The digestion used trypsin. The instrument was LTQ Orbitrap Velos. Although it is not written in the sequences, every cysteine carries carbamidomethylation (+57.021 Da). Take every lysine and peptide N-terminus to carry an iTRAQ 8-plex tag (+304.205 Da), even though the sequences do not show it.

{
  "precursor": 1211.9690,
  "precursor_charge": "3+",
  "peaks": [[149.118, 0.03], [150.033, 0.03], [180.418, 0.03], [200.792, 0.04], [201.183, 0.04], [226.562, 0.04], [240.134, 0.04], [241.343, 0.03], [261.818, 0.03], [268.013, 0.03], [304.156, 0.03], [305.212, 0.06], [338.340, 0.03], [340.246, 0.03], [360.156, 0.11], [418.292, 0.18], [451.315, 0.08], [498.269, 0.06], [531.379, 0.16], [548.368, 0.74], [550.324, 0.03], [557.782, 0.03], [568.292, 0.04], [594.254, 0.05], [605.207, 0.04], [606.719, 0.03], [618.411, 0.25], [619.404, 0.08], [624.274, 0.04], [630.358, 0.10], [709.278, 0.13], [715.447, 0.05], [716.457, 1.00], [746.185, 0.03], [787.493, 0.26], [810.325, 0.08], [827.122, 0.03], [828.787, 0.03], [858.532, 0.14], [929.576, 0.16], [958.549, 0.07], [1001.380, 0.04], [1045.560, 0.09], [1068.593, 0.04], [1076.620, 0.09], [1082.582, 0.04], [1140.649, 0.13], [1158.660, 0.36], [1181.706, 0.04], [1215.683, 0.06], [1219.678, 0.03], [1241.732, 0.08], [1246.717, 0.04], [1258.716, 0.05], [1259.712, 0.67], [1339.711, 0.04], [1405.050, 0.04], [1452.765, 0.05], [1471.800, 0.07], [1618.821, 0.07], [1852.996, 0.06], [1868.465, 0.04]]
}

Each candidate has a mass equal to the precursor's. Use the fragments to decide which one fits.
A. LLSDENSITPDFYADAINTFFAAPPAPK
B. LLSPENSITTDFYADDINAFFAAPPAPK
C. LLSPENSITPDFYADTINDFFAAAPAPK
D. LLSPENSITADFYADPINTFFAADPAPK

Choice C, LLSPENSITPDFYADTINDFFAAAPAPK. How many b and y ions does each candidate match? 7 for A, 10 for B, 16 for C and 10 for D.

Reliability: 0.99
Fragment ions: 451.315 is y1; 548.368 is y2; 619.404 is y3; 716.457 is y4; 787.493 is y5; 858.532 is y6; 929.576 is y7; 1076.620 is y8; 1452.765 is y11; 418.292 is b1; 531.379 is b2; 618.411 is b3; 958.549 is b6; 1158.660 is b8; 1259.712 is b9; 1471.800 is b11; 1140.649 is b8-H2O; 240.134 is int(AAP); 360.156 is int(PDF); 594.254 is int(PDFYA); 709.278 is int(PDFYAD); 305.212 is intact tag